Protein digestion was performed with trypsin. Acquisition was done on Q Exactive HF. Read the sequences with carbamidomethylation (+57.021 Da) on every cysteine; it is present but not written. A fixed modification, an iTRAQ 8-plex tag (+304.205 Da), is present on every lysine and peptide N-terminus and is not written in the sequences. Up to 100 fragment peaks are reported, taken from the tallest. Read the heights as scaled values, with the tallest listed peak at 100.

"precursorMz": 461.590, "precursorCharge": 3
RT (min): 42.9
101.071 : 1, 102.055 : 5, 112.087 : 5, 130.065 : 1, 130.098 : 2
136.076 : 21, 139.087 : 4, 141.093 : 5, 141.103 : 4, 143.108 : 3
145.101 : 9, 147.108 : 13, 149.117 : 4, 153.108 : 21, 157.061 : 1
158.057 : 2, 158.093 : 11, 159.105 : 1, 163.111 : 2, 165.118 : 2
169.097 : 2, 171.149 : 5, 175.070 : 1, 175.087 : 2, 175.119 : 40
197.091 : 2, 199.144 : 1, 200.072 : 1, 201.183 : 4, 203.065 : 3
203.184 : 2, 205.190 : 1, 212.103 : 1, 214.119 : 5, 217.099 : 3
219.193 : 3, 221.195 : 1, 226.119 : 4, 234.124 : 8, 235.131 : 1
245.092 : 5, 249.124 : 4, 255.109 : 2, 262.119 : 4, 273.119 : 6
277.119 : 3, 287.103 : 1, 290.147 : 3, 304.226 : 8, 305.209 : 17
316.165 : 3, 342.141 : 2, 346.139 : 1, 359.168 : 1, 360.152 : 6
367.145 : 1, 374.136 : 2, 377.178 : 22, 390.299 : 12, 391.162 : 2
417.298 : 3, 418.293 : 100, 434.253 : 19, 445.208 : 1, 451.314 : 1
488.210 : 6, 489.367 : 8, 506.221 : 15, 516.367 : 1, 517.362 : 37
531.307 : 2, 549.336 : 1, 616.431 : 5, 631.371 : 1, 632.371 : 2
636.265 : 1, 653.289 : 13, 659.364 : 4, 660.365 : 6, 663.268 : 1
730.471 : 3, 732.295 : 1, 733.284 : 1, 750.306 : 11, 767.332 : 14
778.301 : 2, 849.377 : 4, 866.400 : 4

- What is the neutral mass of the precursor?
  1381.748 Da. Working: subtract the proton mass 1.00728 from the m/z, then multiply by 3.

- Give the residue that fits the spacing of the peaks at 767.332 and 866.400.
  Difference 99.068, in line with valine (V) (residue mass 99.068).

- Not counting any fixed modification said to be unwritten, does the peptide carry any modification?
  Nope.

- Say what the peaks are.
  175.119 y1 +R, 290.147 y2 +D, 377.178 y3 +S, 506.221 y4 +E, 653.289 y5 +F, 767.332 y6 +N, 866.400 y7 +V, 418.293 b1 +L, 517.362 b2 +V, 616.431 b3 +V, 730.471 b4 +N, 158.093 y1-NH3, 273.119 y2-NH3, 359.168 y3-H2O, 360.152 y3-NH3, 488.210 y4-H2O, 636.265 y5-NH3, 750.306 y6-NH3, 849.377 y7-NH3, 390.299 a1, 489.367 a2, 171.149 int VV-CO, 175.070 int SD-CO, 199.144 int VV, 203.065 int SD, 214.119 int VN, 234.124 int NF-CO, 249.124 int FE-CO, 262.119 int NF, 277.119 int FE, 391.162 int NFE, 102.055 immonium E, 112.087 immonium R-NH3

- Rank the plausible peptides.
  1) LVVNFESDR, near certain, 99%

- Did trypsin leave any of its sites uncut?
  It has none.

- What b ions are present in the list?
  b1, b2, b3 and b4.

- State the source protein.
  Protein-glutamine gamma-glutamyltransferase 2 (TGM2, A0A452G155), residues 664 to 672 (other genes whose proteins hold it: 1).